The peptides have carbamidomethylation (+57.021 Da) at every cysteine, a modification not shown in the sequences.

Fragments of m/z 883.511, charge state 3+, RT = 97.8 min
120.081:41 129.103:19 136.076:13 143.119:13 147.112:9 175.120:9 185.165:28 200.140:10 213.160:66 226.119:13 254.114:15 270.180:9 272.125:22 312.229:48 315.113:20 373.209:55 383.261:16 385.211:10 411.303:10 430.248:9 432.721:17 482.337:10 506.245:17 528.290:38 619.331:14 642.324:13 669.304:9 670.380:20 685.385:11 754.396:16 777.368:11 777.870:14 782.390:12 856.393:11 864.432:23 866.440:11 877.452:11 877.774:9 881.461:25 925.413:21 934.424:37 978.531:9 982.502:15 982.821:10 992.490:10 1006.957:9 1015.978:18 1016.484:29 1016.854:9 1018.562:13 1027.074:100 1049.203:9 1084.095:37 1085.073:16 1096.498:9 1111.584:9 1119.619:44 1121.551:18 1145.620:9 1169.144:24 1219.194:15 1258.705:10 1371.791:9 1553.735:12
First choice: VLVVANPANTNALILKEFAPSIPEK
Confidence: 99%
Modifications: none | Formula: C122H202N30O35 | Theoretical neutral mass: 2647.4949 Da | Intensity explained: 45% | Backbone bonds with an ion: 11 of 24 | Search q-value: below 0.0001 | Measured neutral mass: 2647.511 Da | Order taken from the database: V1-L2, P7-L13, K16-A19, P20-I22, P23-E24
Explained peaks:
m/z 147.112: y1
m/z 373.209: y3
m/z 670.380: y6
m/z 1145.620: y10
m/z 1258.705: y11
m/z 1371.791: y12
m/z 1027.074: y19++
m/z 1084.095: y20++
m/z 1119.619: y21++
m/z 1169.144: y22++
m/z 213.160: b2
m/z 312.229: b3
m/z 482.337: b5
m/z 129.103: y1-H2O
m/z 1018.562: y19-NH3++
m/z 185.165: a2
m/z 270.180: int(VVA)
m/z 120.081: imm(F)

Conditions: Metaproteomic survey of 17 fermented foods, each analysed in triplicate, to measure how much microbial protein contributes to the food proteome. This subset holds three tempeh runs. Sample conditions: material: tempeh; extract: SDS lysate, S-Trap tryptic peptides. Proteolysis was carried out with trypsin. MS/MS on Orbitrap Exploris 480, fragmentation by HCD.